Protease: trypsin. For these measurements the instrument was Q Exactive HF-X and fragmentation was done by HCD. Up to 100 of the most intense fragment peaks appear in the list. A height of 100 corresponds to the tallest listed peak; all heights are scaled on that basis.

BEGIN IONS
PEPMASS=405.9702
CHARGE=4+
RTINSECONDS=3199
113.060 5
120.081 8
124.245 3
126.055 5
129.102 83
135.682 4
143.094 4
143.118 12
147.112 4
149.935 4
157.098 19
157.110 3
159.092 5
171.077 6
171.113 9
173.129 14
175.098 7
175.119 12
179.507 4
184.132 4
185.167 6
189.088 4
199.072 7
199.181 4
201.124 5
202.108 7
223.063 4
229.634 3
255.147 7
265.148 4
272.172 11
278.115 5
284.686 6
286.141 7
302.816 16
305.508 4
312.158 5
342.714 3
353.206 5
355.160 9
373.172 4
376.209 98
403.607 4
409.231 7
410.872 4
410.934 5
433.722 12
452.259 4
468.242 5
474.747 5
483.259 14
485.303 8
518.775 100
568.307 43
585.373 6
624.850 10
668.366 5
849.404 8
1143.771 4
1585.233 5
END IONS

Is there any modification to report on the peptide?
No.

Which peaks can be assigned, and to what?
{"y8 2+": 518.775, "y5 2+": 376.209, "a2": 129.102, "y9 2+": 568.307, "b2": 157.098, "int. SI-CO": 173.129, "y7 2+": 483.259, "y6 2+": 433.722, "y1": 175.119, "int. VA-CO": 143.118, "y2": 272.172, "y10 2+": 624.850, "int. VA": 171.113, "b4-H2O": 355.160, "y6-NH3": 849.404, "y2-NH3": 255.147, "y3": 409.231, "b3": 286.141, "y11 2+": 668.366, "b5-H2O": 468.242, "imm W": 159.092, "y7-NH3 2+": 474.747, "int. SI": 201.124, "b4": 373.172, "y1-H2O": 157.110}

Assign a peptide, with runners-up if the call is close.
GVESIVAVDWRHPR
Posterior probability: 0.99

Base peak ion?
That's y8 2+ at m/z 518.775, in other words the last 8 residues (AVDWRHPR), charge 2+.

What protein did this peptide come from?
Eukaryotic translation initiation factor 2D (Eif2d, Q61211), residues 325 to 338.

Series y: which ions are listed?
y1, y2, y3, y5, y6, y7, y8, y9, y10 and y11.

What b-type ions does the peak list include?
b2, b3 and b4.